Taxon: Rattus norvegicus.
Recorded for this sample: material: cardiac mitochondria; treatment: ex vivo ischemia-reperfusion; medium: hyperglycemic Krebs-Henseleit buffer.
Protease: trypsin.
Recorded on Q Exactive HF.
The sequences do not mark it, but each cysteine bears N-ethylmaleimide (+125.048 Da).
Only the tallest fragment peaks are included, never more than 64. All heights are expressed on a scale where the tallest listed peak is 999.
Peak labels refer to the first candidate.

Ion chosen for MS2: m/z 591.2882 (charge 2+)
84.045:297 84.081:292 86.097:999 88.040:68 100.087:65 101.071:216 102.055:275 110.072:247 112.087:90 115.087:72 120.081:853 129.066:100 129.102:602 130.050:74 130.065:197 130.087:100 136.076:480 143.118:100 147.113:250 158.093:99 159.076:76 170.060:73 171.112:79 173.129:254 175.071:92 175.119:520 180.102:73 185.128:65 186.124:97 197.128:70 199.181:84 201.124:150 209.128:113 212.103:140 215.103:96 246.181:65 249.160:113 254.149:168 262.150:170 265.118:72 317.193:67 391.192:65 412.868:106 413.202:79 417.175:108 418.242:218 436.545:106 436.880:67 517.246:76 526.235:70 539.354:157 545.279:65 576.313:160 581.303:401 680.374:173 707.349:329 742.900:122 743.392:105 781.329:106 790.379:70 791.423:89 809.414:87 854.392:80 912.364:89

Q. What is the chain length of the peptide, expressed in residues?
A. The peptide has 10 residues.

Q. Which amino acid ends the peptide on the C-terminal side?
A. R, that is, arginine.

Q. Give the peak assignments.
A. immonium L/I at 86.097, immonium D at 88.040, immonium R-17 at 112.087, y1-17 at 158.093, y1 at 175.119, b2 at 215.103, y5 at 576.313, y6 at 707.349, y7 at 854.392

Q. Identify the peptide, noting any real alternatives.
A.
  VDLM(ox)MSVNTR	0.98
Apparently also in the isolation window: FGKLDASDEEVYTAAR, 3+, precursor 591.29. Ions: y3 at 317.193, y4 at 418.242, y5 at 581.303, y6 at 680.374, y7 at 809.414